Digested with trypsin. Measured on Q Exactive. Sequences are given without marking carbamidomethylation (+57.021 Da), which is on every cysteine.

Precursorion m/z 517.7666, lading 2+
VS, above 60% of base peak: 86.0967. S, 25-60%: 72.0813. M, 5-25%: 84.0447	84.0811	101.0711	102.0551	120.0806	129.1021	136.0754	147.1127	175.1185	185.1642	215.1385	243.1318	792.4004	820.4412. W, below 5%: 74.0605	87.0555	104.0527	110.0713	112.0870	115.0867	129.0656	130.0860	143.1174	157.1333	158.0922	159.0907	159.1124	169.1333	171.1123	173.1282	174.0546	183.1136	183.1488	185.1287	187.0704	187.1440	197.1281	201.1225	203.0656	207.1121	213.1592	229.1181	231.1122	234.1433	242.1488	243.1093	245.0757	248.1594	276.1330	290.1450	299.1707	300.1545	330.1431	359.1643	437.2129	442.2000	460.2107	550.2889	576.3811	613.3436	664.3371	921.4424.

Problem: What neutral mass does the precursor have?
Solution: 1033.519 Da. Working: subtract the proton mass 1.00728 from the m/z, then multiply by 2.

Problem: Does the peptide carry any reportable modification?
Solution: No modification to report.

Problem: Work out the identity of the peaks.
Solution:
175.12,y1
290.15,y2
437.21,y3
550.29,y4
664.34,y5
792.40,y7
921.44,y8
243.13,b2
300.15,b3
158.09,y1-NH3
215.14,a2
101.07,int. GA-CO
129.07,int. GA
187.07,int. EG
243.11,int. GAN
299.17,int. ANL
84.04,E-H2O immonium
86.10,L/I immonium
87.06,N immonium
102.06,E immonium
112.09,R-NH3 immonium
120.08,F immonium

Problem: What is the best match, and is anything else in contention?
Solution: LEGANLFDR
Assignment confidence: 99%

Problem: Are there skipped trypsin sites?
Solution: Count: 0.